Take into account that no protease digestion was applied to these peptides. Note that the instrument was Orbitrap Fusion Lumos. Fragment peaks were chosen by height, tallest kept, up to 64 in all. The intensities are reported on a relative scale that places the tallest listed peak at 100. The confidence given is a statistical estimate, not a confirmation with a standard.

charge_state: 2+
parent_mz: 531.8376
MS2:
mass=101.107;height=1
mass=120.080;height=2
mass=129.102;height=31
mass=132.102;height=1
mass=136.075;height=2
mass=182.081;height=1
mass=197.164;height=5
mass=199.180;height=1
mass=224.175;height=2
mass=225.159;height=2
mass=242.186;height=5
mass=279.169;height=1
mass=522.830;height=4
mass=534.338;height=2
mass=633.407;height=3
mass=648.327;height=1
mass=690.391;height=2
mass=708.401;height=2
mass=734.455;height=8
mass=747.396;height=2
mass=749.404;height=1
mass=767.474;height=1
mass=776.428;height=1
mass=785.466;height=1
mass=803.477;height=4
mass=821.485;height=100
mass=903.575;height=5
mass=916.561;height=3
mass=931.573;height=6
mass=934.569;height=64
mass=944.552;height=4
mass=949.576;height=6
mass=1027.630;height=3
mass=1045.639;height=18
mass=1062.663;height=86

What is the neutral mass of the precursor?
Neutral mass: 1061.661 Da; formula: (m/z − 1.00728) × 2.

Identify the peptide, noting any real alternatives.
#1 KLSTVRVFL	firm, 99%

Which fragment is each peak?
821.485 y7
1062.663 precursor
934.569 y8
734.455 y6
931.573 b8
242.186 b2
903.575 a8
522.830 precursor-H2O(2+)
803.477 y7-H2O
633.407 y5
916.561 y8-H2O
120.080 imm. F
534.338 y4
224.175 b2-H2O
225.159 b2-NH3
279.169 y2
132.102 y1
767.474 b7-NH3
101.107 a1

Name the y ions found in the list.
y1, y2, y4, y5, y6, y7 and y8.

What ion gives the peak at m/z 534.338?
m/z 534.338 represents y4, namely the last 4 residues (RVFL), charge 1+.

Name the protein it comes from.
LLGL scribble cell polarity complex component 2 (LLGL2, Q6P1M3, Homo sapiens), residues 462 to 470.

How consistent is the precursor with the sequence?
Calculated m/z: 531.8371; error: +0.9 ppm.